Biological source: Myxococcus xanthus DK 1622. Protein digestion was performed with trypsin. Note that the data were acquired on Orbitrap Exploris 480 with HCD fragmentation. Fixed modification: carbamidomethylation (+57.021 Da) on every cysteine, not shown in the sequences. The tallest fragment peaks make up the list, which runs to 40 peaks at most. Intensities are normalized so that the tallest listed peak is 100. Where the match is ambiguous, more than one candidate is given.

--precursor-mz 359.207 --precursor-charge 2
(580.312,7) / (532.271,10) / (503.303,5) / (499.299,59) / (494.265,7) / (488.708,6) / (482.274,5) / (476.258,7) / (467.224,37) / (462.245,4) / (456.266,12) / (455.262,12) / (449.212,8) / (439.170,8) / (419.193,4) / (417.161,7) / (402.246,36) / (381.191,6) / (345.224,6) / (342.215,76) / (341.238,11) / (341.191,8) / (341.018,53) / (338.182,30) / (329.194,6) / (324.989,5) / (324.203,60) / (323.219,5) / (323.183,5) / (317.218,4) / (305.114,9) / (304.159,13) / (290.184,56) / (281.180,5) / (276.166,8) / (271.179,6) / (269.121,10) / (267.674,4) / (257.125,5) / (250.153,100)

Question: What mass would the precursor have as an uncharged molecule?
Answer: 716.399 Da. Working: subtract the proton mass 1.00728 from the m/z, then multiply by 2.

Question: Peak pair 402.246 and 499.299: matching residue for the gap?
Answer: The step is 97.053; proline (P) has residue mass 97.053 and matches it.

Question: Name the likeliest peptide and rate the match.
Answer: FAPGGIR
Confidence: 0.90

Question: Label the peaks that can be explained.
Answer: 250.153: y5²⁺ | 271.179: y2-NH3 | 345.224: y3 | 402.246: y4 | 482.274: y5-NH3 | 499.299: y5